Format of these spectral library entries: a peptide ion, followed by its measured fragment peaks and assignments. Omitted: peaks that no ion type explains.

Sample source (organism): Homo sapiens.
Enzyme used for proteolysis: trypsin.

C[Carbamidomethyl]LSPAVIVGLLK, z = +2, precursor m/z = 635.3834
246.125	12	a2
274.119	16	b2
343.142	7	b3-H2O
361.151	36	b3
373.279	8	y3
381.245	13	int. PAVI
430.299	9	y4
455.306	11	y9²⁺
480.319	9	int. PAVIV
529.375	7	y5
537.337	16	int. PAVIVG
642.454	21	y6
723.390	5	b7-H2O
741.531	11	y7
812.550	9	y8
909.612	71	y9
996.644	100	y10
Probability: 99%

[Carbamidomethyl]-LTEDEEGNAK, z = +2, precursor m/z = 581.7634
272.160	9	b2
332.194	6	y3
372.185	5	y4-NH3
389.207	7	y4
518.256	17	y5
572.756	5	precursor-H2O²⁺
647.303	20	y6
762.326	38	y7
873.354	7	y8-H2O
874.354	9	y8-NH3
891.369	100	y8
992.423	56	y9
Probability: 85%

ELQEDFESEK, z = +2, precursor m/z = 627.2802
215.139	8	a2
277.117	5	int. FE
353.180	16	b3-H2O
363.187	33	y3
373.138	6	int. QED
474.217	11	y4-H2O
482.220	12	b4-H2O
492.232	49	y4
497.213	24	y8-H2O²⁺
500.237	5	b4
506.213	9	y8²⁺
562.754	5	y9²⁺
597.257	6	b5-H2O
615.265	7	b5
639.299	45	y5
754.325	70	y6
865.360	17	y7-H2O
883.365	100	y7
994.406	45	y8-NH3
1011.429	59	y8
Probability: 99%